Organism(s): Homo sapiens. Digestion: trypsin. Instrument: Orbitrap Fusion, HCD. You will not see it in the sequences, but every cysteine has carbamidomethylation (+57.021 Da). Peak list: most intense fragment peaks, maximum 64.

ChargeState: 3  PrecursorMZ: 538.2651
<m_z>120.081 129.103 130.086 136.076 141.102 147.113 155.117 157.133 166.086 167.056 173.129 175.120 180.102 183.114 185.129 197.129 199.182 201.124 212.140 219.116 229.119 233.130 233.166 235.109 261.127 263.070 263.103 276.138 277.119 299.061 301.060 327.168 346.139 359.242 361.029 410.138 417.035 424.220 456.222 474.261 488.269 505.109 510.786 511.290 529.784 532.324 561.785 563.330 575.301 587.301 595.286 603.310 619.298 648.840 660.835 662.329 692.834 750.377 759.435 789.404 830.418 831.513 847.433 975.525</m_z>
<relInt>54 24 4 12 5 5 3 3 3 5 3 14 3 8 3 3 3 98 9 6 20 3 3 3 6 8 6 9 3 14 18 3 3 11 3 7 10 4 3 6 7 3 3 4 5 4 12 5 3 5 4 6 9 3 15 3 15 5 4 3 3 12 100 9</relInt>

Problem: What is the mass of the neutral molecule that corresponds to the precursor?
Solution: The value is 1611.773 Da, the product of (m/z − 1.00728) and 3.

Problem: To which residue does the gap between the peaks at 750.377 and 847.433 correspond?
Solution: Here the gap is 97.056, a match for proline (P) with its residue mass of 97.053.

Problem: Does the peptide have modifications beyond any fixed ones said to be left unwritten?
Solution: Yes, the following: oxidation on M5.

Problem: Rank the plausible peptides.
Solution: DLFDM[Oxidation]KPFEDALR
Conf.: secure

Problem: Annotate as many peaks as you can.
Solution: 175.120 -> y1 +R, 359.242 -> y3 +AL, 603.310 -> y5 +ED, 750.377 -> y6 +F, 847.433 -> y7 +P, 424.220 -> y7++, 975.525 -> y8 +K, 488.269 -> y8++, 561.785 -> y9++ +M[Oxidation], 619.298 -> y10++ +D, 692.834 -> y11++ +F, 229.119 -> b2 +DL, 529.784 -> y9-CH4SO++, 587.301 -> y10-CH4SO++, 660.835 -> y11-CH4SO++, 201.124 -> a2, 157.133 -> int AL-CO, 185.129 -> int AL, 235.109 -> int FD-CO, 263.070 -> int DM[Oxidation], 263.103 -> int FD, 276.138 -> int M[Oxidation]K, 277.119 -> int FE, 410.138 -> int FDM[Oxidation], 120.081 -> F immonium

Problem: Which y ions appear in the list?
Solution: y1, y3, y5, y6, y7, y8, y9, y10 and y11.